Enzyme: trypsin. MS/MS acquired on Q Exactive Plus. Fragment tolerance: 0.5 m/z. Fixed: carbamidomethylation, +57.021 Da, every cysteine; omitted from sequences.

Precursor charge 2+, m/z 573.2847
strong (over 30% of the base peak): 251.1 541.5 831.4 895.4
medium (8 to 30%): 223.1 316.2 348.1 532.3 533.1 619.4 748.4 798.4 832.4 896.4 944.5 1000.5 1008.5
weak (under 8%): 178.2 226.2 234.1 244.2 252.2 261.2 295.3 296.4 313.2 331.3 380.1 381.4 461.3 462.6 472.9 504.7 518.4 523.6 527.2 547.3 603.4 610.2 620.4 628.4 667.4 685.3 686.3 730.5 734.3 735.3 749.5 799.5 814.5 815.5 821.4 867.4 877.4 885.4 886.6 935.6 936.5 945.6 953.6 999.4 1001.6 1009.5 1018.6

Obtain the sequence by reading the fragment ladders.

Precursor m/z 573.2847 at 2+ works out to 1144.555 Da neutral mass.

From a start of water plus a proton (19.018), the y ions read from the C-terminal end:
y2 261.2: +242.2 = a gap, perhaps E + L/I, or K/Q + N
y3 348.1: +86.9 = S
y4 461.3: +113.2 = L/I
y5 518.4: +57.1 = G
y6 619.4: +101.0 = T
y7 748.4: +129.0 = E
y8 895.4: +147.0 = perhaps F, or M(+15.99)
y9 1008.5: +113.1 = L/I
Step from the final y ion to the whole peptide (MH+): 137.1 = H

With a proton (1.007) as the starting point, the b ladder from the N-terminus reads:
b2 251.1: +250.1 = a gap, perhaps H + L/I, or S + Y
b4 527.2: +276.1 = a gap, perhaps E + F, or E + M(+15.99), or L/I + Y
b5 628.4: +101.2 = T
b6 685.3: +56.9 = G
b7 798.4: +113.1 = L/I
b8 885.4: +87.0 = S
b9 999.4: +114.0 = N
Taking water and the last b ion from MH+ leaves 128.2 = K/Q

Result: HL[gap 147.0]ETGLSN(K/Q), incomplete where a mass is shown. L stands for leucine or isoleucine, which have the same mass.

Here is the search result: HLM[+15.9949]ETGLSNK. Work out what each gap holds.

147.0 = M[+15.9949] (calculated 147.035)
Its calculated mass is 1144.555 Da, and the precursor gives 1144.555.

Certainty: 0.99
Interpreted peaks: a2 at 223.1, y2-NH3 at 244.2, b2 at 251.1, y2 at 261.2, y3 at 348.1, b3-H2O at 380.1, y4 at 461.3, y5 at 518.4, b4 at 527.2, b5-H2O at 610.2, y6 at 619.4, y6 13C at 620.4, b5 at 628.4, b6 at 685.3, b6 13C at 686.3, y7-H2O at 730.5, y7 at 748.4, y7 13C at 749.5, b7 at 798.4, b7 13C at 799.5, b8-H2O at 867.4, y8-H2O at 877.4, b8 at 885.4, y8 at 895.4, y8 13C at 896.4, b9 at 999.4, y9 at 1008.5, y9 13C at 1009.5